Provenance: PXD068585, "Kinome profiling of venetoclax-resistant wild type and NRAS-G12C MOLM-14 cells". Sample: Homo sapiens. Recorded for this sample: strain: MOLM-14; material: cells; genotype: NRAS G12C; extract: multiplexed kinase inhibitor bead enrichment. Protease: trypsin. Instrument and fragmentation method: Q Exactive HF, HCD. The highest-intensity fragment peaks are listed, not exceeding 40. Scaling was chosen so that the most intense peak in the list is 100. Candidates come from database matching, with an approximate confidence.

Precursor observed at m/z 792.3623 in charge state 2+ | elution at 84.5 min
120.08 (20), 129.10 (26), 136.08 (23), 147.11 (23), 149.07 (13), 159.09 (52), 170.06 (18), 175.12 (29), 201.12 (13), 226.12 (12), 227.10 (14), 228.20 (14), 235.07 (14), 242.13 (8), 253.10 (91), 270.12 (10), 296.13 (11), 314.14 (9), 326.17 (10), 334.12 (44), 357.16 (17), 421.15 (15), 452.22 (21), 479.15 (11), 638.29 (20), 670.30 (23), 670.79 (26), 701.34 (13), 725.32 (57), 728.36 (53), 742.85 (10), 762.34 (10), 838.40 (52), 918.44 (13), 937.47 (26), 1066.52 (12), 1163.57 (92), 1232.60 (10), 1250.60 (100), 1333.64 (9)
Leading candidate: WM(ox)SPEVISGEGYGR
Chance of being right: 0.95
Runners-up: W(ox)MSPEVISGEGYGR (0.05)
The site of the modification is ambiguous.
Modified residues: oxidation on M2
Monoisotopic mass: 1582.7086 Da
Share of listed intensity explained: 63%
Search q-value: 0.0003
Termini: one end was not made by the enzyme
Peak labels under the best match:
m/z 136.08: imm Y
m/z 159.09: imm W
m/z 175.12: y1
m/z 201.12: IS internal
m/z 227.10: PE internal
m/z 235.07: M(ox)S internal
m/z 270.12: b2-CH4SO
m/z 296.13: SPE-H2O internal
m/z 314.14: SPE internal
m/z 326.17: PEV internal
m/z 334.12: b2
m/z 357.16: b3-CH4SO
m/z 421.15: b3
m/z 452.22: y4
m/z 638.29: y6
m/z 725.32: y7
m/z 838.40: y8
m/z 937.47: y9
m/z 1066.52: y10
m/z 1163.57: y11
m/z 1232.60: y12-H2O
m/z 1250.60: y12
m/z 1333.64: y13-CH4SO